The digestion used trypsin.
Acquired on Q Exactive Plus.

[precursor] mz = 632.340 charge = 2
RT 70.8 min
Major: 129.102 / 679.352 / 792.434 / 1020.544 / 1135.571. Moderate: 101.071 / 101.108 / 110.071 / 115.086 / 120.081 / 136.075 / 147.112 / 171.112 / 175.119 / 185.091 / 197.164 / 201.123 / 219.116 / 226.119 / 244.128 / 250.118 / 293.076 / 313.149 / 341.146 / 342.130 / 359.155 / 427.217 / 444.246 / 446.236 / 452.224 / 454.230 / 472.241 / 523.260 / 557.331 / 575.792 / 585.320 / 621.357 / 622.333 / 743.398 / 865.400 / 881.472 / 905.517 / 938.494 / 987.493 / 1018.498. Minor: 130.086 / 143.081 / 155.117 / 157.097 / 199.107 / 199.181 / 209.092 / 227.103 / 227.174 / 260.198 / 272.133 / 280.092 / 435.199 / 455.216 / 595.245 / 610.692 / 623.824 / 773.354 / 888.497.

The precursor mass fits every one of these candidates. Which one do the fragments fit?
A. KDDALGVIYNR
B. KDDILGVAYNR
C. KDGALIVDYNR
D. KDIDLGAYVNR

B, namely KDDILGVAYNR.

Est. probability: 99%
Fragment annotation: 679.352 [y(6)], 792.434 [y(7)], 129.102 [int. GV-CO], 1135.571 [y(10)], 1020.544 [y(9)], 905.517 [y(8)], 523.260 [y(4)], 359.155 [b(3)], 175.119 [y(1)], 444.246 [a(4)], 244.128 [b(2)], 472.241 [b(4)], 136.075 [Imm-Y], 557.331 [a(5)], 226.119 [b(2)-H2O], 341.146 [b(3)-H2O], 622.333 [y(5)], 342.130 [b(3)-NH3], 101.108 [a(1)], 585.320 [b(5)], 452.224 [y(3)], 454.230 [b(4)-H2O], 171.112 [int. LG], 227.103 [b(2)-NH3], 888.497 [y(8)-NH3], 157.097 [int. GV], 455.216 [b(4)-NH3], 435.199 [y(3)-NH3], 272.133 [y(2)-NH3], 199.181 [int. IL-CO], 623.824 [parent-NH3^2], 227.174 [int. IL]